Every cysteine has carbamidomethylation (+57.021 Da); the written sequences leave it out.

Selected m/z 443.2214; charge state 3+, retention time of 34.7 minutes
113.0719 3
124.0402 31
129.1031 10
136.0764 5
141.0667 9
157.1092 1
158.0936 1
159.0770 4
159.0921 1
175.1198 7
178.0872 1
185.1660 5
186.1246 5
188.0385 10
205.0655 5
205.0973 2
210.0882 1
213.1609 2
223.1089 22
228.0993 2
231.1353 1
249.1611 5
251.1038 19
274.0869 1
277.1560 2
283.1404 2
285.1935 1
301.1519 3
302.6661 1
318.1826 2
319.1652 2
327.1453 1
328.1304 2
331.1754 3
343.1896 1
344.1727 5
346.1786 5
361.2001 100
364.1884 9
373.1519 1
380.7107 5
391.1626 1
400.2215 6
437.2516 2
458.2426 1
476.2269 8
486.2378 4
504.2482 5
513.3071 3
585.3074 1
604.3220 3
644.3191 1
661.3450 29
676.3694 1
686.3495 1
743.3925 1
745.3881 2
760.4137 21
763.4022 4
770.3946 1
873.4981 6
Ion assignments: y1 (175.1198), y2 (361.2001), y3 (476.2269), y4 (604.3220), y4++ (302.6661), y5 (661.3450), y5++ (331.1754), y6 (760.4137), y6++ (380.7107), y7 (873.4981), y7++ (437.2516), b2 (205.0655), y1-H2O (157.1092), y1-NH3 (158.0936), y2-H2O (343.1896), y2-NH3 (344.1727), y5-NH3 (644.3191), y6-NH3 (743.3925), b2-CH4SO (141.0667), b3-CH4SO (228.0993), b3-H2O (274.0869), b4-CH4SO (391.1626), b5-CH4SO (504.2482), int IV-CO (185.1660), int GK (186.1246), int IV (213.1609), int SY-CO (223.1089), int YI-CO (249.1611), int SY (251.1038), int YI (277.1560), int VGK (285.1935), int GKD (301.1519), int SYI-H2O (346.1786), int SYI (364.1884), int VGKD (400.2215), Imm-Y (136.0764), Imm-W (159.0921)
Best match: GM[Oxidation]SYIVGKDWR, almost certain, 99%
Calculated mass: 1326.6391 Da
Intensity explained: 77%
Cleavages seen: 8 of 10
Observed mass: 1326.642 Da
Order not shown by the fragments: G1-M2, S3-Y4

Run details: Derived from Homo sapiens. Digest: trypsin. Fragmentation | HCD.